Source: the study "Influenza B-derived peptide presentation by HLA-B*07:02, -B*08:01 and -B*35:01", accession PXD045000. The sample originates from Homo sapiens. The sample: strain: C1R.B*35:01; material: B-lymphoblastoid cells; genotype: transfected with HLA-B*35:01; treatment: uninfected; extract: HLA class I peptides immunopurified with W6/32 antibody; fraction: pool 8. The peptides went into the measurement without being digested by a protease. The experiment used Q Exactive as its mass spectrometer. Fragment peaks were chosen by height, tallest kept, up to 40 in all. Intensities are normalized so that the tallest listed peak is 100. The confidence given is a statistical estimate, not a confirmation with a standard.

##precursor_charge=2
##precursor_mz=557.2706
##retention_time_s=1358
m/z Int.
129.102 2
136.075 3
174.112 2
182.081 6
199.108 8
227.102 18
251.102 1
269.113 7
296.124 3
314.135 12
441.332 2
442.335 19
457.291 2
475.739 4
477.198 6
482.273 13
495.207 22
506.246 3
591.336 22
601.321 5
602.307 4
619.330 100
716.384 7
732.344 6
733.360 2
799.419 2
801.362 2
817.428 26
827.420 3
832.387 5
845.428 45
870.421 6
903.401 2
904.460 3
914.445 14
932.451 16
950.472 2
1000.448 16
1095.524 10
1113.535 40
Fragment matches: 619.330 b5, 845.428 b7, 1113.535 prec, 817.428 a7, 591.336 a5, 495.207 y4, 227.102 int(PE), 1000.448 y8, 932.451 b8, 914.445 b8-H2O, 482.273 b4, 314.135 int(PES), 199.108 int(PE-CO), 716.384 b6, 269.113 y2, 182.081 y1, 477.198 y4-H2O, 732.344 int(PRDHPE), 601.321 b5-H2O, 602.307 b5-NH3, 506.246 int(PRDH), 827.420 b7-H2O, 136.075 Y immonium, 904.460 a8, 296.124 int(PES-H2O), 903.401 y7, 251.102 y2-H2O
Candidates, best first:
- LPRDHPESY (prob. 0.99)
Mods: none
Chemical formula: C49H72N14O16
Matched intensity: 87%
Bonds covered: 7 of 8
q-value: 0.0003
Species: Homo sapiens
Observed mass: 1112.527 Da
Order not fixed by the main ion series: R3-D4